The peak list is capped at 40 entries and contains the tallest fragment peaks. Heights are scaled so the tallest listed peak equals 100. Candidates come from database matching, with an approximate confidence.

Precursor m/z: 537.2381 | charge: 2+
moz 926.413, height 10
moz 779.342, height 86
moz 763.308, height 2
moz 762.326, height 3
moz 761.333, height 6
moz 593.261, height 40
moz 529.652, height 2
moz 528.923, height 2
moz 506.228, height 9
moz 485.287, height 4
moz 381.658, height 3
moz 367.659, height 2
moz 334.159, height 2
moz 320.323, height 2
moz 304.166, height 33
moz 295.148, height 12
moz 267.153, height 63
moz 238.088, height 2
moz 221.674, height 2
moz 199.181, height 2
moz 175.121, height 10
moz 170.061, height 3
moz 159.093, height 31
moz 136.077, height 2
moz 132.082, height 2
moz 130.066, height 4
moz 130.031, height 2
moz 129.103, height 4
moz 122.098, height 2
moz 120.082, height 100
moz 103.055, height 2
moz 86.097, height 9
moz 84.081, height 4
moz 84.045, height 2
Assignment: FFWSSDER [near certain]
Modified residues: none
Elemental formula: C50H64N12O15
Precursor error: +0.2 ppm
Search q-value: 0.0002
Measured neutral mass: 1072.462 Da
Stretches of unproven order: S5-D6
Annotated peaks:
120.08 → immonium F
779.34 → y6
267.15 → a2
593.26 → y5
304.17 → y2
159.09 → immonium W
295.15 → b2
175.12 → y1
926.41 → y7
506.23 → y4
761.33 → y6-H2O
381.66 → y6-NH3++
334.16 → internal-FW
84.05 → immonium E-H2O

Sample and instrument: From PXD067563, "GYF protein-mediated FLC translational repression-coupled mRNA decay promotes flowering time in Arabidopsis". Material from Arabidopsis thaliana was analysed. Sample conditions: material: seedlings; time: 1 week old; genotype: gyf-1 complemented with pGYF1-GYF1-GFP; treatment: GFP-Trap pull-down; extract: GFP-Trap immunoprecipitate, on-bead digest. Digested with trypsin. Fragmentation was carried out by HCD, with Orbitrap Eclipse as the instrument.